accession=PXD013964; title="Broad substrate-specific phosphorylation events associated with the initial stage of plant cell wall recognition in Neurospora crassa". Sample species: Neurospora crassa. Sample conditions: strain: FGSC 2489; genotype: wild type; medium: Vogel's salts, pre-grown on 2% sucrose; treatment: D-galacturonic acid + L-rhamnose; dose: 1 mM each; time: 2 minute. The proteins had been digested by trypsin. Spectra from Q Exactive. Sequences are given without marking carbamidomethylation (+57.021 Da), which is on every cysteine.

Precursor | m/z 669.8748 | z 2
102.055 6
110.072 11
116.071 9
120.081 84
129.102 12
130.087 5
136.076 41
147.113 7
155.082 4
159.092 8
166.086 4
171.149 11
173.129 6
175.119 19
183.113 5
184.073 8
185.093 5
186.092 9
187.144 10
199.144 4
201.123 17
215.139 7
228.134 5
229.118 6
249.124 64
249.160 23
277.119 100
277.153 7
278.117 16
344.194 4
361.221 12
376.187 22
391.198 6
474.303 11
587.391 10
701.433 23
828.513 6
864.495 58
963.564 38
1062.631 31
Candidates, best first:
1. FEVVYNLLSVR - 0.99
Modifications: none
Monoisotopic mass: 1337.7343 Da
Error: +0.5 ppm
Share of listed intensity explained: 79%
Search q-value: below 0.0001
Protein: NADH-ubiquinone oxidoreductase 30.4 kDa subunit, mitochondrial (nuo-31, P23710)
Precursor neutral mass: 1337.735 Da
What each peak is:
imm E: 102.06
imm F: 120.08
imm Y: 136.08
internal VV-CO: 171.15
internal LS-CO: 173.13
y1+: 175.12
internal LS-H2O: 183.11
internal VV: 199.14
internal LS: 201.12
internal NL: 228.13
internal EV: 229.12
a2+: 249.12
b2+: 277.12
y3-NH3+: 344.19
y3+: 361.22
b3+: 376.19
internal YNL: 391.20
y4+: 474.30
y5+: 587.39
y6+: 701.43
y7+: 864.50
y8+: 963.56
y9+: 1062.63